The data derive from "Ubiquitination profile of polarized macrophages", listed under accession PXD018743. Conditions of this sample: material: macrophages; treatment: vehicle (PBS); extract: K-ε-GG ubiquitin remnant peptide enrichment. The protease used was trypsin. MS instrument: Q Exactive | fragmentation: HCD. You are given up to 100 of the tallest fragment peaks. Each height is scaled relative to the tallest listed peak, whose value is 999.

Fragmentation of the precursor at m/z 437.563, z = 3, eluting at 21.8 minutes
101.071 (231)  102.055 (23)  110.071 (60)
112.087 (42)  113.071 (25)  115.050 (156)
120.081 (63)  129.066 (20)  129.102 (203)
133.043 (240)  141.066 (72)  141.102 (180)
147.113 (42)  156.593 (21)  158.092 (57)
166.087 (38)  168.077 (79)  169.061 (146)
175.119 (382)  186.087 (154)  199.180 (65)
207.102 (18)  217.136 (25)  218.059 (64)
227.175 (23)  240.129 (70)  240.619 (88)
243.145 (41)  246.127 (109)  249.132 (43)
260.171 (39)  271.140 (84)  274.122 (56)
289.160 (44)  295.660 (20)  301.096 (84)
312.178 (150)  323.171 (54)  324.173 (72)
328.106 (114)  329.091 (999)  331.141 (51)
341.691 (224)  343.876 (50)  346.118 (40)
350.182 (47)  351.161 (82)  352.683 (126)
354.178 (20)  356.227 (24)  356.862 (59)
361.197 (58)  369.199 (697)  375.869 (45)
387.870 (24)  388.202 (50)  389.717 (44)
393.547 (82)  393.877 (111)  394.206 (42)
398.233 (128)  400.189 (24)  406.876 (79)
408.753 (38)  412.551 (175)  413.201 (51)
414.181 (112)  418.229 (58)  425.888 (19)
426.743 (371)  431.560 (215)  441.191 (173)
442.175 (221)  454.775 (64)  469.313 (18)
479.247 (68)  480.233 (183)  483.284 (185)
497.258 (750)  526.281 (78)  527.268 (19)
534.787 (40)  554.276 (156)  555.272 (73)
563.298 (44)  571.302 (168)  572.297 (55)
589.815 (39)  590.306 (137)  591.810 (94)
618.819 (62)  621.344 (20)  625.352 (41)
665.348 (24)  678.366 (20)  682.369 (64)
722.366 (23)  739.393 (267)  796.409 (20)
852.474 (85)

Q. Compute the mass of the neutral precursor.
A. By the relation M = (m/z − 1.00728) × 3, M is 1309.667 Da.

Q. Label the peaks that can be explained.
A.
| m/z | ion |
|---|---|
| 101.07 | a1 |
| 110.07 | H immonium |
| 112.09 | R-NH3 immonium |
| 133.04 | C(cam) immonium |
| 156.59 | y2^2 |
| 158.09 | a2 |
| 168.08 | b2-H2O |
| 169.06 | b2-NH3 |
| 175.12 | y1 |
| 186.09 | b2 |
| 199.18 | internal LL-CO |
| 218.06 | internal GC(cam) |
| 227.18 | internal LL |
| 240.62 | y4-NH3^2 |
| 246.13 | internal C(cam)L-CO |
| 249.13 | y4^2 |
| 274.12 | internal C(cam)L |
| 312.18 | y2 |
| 328.11 | b3-H2O |
| 329.09 | b3-NH3 |
| 331.14 | internal GC(cam)L |
| 346.12 | b3 |
| 356.23 | internal LK(gg) |
| 369.20 | y3 |
| 375.87 | y8^3 |
| 418.23 | y6-NH3^2 |
| 426.74 | y6^2 |
| 431.56 | parent-H2O^3 |
| 441.19 | b4-H2O |
| 442.18 | b4-NH3 |
| 469.31 | internal LLK(gg) |
| 479.25 | y4-H2O |
| 480.23 | y4-NH3 |
| 483.28 | y7^2 |
| 497.26 | y4 |
| 554.28 | b5-H2O |
| 563.30 | y8^2 |
| 591.81 | y9^2 |
| 722.37 | y5-NH3 |
| 739.39 | y5 |
| 796.41 | b6-H2O |
| 852.47 | y6 |

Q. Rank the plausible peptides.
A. QGC(cam)LLK(gg)QGHR 0.99